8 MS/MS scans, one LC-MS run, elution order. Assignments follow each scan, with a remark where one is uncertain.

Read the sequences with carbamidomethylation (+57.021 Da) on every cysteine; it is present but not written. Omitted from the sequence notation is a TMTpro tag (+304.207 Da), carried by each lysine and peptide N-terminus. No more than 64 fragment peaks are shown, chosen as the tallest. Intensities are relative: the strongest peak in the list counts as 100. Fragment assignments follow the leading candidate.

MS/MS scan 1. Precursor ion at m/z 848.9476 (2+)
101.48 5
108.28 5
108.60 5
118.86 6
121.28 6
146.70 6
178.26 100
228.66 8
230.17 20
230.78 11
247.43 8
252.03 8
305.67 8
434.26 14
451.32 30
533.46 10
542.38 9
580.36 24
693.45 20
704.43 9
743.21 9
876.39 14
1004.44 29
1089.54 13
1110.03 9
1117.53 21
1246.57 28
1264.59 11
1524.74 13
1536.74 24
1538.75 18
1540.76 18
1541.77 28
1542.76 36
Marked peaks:
  451.32 y1
  580.36 y2
  693.45 y3
  434.26 b1
  1004.44 b5
  1117.53 b6
  1246.57 b7
Candidate: EEYM[Oxidation]MLEK
How sure: doubtful
Lower-ranked matches: EEYMM[Oxidation]LEK [doubtful]
The peaks do not settle the modification site.
Neutral mass: 1695.881 Da

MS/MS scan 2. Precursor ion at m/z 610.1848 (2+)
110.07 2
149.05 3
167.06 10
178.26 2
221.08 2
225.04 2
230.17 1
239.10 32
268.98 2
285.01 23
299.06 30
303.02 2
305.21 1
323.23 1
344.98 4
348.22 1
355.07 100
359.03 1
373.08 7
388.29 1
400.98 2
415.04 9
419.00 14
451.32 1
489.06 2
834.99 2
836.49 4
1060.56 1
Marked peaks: no assignments
Candidate: unknown
Neutral mass: 1218.355 Da

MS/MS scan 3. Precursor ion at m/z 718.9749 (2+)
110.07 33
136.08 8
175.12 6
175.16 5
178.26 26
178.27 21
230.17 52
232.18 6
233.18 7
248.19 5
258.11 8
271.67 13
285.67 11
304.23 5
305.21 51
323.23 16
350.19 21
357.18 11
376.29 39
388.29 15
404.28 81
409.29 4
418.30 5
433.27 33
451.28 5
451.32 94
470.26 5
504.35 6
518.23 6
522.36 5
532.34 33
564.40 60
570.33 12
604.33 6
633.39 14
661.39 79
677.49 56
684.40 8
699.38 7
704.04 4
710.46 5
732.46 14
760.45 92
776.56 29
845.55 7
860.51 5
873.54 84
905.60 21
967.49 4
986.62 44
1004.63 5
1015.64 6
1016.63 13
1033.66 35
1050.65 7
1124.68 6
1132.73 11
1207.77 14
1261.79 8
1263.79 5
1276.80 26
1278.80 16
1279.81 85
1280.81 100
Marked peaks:
  451.32 y1
  564.40 y2
  677.49 y3
  776.56 y4
  905.60 y5
  1033.66 y6
  404.28 b1
  532.34 b2
  661.39 b3
  760.45 b4
  873.54 b5
  986.62 b6
  1015.64 y6-H2O
  1016.63 y6-NH3
  376.29 a1
  504.35 a2
  633.39 a3
  732.46 a4
  845.55 a5
  710.46 prec-NH3 2+
  258.11 int QE
  357.18 int QEV
  470.26 int QEVL
  305.21 whole tag
Candidate: VQEVLLK
How sure: fairly confident
Elemental formula: C54[13C]14H119N11[15N]4O17; Theoretical neutral mass: 1435.9259 Da; Error: +6.5 ppm; Neutral mass: 1435.935 Da

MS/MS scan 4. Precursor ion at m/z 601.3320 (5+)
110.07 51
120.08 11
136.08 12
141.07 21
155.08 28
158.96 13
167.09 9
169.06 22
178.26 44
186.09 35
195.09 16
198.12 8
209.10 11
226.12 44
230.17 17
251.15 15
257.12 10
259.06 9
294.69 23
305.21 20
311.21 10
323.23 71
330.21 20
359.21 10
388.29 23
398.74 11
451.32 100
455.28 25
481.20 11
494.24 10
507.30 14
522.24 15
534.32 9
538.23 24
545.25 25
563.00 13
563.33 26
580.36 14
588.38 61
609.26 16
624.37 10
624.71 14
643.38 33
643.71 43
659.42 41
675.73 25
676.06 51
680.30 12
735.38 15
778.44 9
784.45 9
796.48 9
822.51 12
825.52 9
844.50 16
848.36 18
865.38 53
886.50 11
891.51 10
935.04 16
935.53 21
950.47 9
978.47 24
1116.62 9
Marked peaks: no assignments
Candidate: unidentified
Neutral mass: 3001.624 Da

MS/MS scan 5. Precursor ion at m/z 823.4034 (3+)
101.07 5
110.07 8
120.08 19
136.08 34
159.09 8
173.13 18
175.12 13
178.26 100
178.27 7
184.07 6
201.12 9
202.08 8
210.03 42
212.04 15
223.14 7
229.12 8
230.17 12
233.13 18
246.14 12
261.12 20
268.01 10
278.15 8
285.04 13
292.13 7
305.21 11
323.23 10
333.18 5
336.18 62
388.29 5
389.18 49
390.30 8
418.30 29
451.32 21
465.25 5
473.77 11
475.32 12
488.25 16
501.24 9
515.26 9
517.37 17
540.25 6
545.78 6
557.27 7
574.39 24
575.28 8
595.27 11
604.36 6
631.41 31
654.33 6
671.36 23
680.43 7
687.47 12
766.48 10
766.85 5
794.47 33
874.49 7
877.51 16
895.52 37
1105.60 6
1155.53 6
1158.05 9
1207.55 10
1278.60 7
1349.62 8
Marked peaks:
  175.12 y1
  223.14 y3 2+
  671.36 y5
  336.18 y5 2+
  501.24 y8 2+
  475.32 b2
  574.39 b3
  687.47 b4
  557.27 y4-NH3
  654.33 y5-NH3
  120.08 immonium F
  159.09 immonium W
  305.21 whole tag
Candidate: GLVIFCWGDDTNDPENRR
How sure: leaning
Neutral mass: 2467.188 Da

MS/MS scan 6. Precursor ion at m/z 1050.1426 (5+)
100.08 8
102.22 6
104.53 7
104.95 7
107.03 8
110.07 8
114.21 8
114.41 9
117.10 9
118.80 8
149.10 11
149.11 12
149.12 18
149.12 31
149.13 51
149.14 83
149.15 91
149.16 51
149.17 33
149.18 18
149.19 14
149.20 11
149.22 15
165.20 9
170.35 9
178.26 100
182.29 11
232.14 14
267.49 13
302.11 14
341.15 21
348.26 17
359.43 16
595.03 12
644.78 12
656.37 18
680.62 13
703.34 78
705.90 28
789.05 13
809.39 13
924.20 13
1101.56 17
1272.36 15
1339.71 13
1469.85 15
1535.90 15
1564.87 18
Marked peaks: no assignments
Candidate: not identified
Neutral mass: 5245.677 Da

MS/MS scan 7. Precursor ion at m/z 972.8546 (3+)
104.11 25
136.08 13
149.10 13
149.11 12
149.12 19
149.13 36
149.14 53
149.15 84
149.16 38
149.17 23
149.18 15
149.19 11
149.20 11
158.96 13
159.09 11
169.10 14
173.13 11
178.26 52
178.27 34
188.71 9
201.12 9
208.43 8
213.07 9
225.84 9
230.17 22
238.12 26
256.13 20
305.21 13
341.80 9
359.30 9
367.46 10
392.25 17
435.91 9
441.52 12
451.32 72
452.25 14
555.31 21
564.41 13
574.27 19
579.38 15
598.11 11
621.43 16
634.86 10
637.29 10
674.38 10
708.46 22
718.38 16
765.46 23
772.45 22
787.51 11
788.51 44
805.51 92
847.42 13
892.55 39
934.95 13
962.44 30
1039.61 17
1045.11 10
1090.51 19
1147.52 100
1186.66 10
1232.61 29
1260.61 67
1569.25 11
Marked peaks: no assignments
Candidate: no confident match
Neutral mass: 2915.542 Da
Several fragments fit a peptide of similar m/z: SYYEDQGIPASITFFSPSGLK (3+, m/z 972.52): y1 451.32, b2 555.31, y2 564.41, y3 621.43, y4 708.46, y5 805.51, b4 847.42, y6 892.55, b5 962.44, y7 1039.61, b7 1147.52, b8 1260.61

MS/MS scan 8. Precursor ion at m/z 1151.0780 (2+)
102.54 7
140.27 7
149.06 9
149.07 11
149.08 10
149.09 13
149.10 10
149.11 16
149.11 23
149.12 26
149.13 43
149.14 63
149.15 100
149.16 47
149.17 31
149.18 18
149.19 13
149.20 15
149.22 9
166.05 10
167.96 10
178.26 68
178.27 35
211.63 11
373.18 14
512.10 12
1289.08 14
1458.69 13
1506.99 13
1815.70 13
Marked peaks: no assignments
Candidate: no reliable match
Neutral mass: 2300.141 Da

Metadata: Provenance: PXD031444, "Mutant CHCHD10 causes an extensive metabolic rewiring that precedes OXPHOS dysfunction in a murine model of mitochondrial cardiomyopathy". Organism of origin: Mus musculus. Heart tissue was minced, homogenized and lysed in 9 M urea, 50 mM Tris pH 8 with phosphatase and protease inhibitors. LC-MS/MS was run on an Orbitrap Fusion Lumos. The digest was prepared with trypsin. The peptide ions were fragmented by HCD; the mass spectrometer was Orbitrap Fusion Lumos.